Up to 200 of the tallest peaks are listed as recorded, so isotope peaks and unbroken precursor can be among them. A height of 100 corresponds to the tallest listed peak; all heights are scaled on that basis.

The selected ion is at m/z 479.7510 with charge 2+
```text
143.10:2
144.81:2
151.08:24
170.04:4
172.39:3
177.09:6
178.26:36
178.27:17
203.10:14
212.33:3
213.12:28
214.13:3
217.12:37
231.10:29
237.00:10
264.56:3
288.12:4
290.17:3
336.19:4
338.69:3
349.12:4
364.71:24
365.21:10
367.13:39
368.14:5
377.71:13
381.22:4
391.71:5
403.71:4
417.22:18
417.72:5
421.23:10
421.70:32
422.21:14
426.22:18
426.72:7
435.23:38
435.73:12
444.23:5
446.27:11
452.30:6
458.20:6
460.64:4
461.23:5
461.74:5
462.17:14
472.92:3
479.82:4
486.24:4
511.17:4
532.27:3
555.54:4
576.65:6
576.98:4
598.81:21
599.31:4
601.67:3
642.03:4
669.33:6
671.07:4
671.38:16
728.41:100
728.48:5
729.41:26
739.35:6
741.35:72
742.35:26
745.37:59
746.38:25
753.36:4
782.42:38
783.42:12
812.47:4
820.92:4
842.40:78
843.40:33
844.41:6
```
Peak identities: 177.09 y2, 203.10 a2, 231.10 b2, 288.12 b3, 290.17 y3, 336.19 y6^2+, 364.71 y7^2+, 365.21 y7^2+ isotope, 391.71 b7^2+, 426.22 b8-H2O^2+, 426.72 b8-H2O^2+ isotope, 435.23 b8^2+, 435.73 b8^2+ isotope, 446.27 y4, 669.33 b6, 671.38 y6, 728.41 y7, 729.41 y7 isotope, 782.42 b7, 783.42 b7 isotope
Putative peptide: TEGPQRISA
Match confidence: near certain, 99%
PTMs: none
Elemental formula: C39H67N13O15
Mass error: -0.5 ppm
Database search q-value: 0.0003
Protein's organism: Homo sapiens
Order taken from the database: T1-E2, P4-Q5

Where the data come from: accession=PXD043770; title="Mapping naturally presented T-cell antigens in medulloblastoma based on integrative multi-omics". The sample was prepared from Homo sapiens. Sample details: material: brain tumor tissue; clinical group: medulloblastoma; extract: HLA class I immunoprecipitation (W6/32). No protease digestion was performed before the peptides were measured. Instrument used: Orbitrap Fusion Lumos. Fragmentation used: CID.